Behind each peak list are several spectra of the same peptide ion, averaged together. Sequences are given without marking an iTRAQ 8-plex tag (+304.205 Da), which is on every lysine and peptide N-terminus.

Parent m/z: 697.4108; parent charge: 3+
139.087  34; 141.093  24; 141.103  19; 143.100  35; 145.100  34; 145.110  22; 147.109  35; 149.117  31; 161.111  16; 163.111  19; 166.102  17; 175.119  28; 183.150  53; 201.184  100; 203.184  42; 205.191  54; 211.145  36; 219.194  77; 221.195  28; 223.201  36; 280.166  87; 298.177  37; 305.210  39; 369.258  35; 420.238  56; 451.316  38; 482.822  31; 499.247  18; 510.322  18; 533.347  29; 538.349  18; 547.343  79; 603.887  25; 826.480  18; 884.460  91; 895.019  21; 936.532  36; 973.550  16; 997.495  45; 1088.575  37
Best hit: KLNEIPQENIQR
Confidence: 0.90
Lower-ranked matches: n/a
Calculated monoisotopic mass: 2089.2105 Da
Cleavages seen: 5 of 11
Ion assignments:
mz,ion
175.119,y(1)
305.210,cleaved tag
369.258,b(1)²⁺
482.822,b(3)²⁺
547.343,b(4)²⁺
603.887,b(5)²⁺
884.460,y(7)

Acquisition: Organism of origin: Escherichia coli. Tandem mass spectra were obtained by HCD.